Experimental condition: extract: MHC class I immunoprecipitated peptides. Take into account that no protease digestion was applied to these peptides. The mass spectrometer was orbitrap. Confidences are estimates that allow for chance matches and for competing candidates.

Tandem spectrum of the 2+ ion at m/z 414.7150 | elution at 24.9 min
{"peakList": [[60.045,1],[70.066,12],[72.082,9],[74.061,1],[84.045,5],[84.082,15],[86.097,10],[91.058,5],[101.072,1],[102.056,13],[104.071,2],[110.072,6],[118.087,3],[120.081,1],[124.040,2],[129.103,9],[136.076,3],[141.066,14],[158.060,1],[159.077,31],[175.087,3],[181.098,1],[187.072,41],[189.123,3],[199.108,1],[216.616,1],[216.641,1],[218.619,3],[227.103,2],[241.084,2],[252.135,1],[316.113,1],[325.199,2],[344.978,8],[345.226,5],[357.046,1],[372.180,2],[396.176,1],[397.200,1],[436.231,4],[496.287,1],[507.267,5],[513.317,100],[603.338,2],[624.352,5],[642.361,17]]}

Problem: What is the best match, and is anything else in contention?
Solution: GEEPARAV
Estimated probability: 98%

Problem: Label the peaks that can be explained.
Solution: {"70.066": "immonium P", "72.082": "immonium V", "84.045": "immonium E-H2O", "102.056": "immonium E", "118.087": "y1", "159.077": "a2", "187.072": "b2", "189.123": "y2", "199.108": "internal EP-CO", "227.103": "internal EP", "316.113": "b3", "325.199": "internal PAR", "345.226": "y3", "496.287": "y5-NH3", "513.317": "y5", "624.352": "y6-H2O", "642.361": "y6"}

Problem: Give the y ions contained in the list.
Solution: y1, y2, y3, y5 and y6.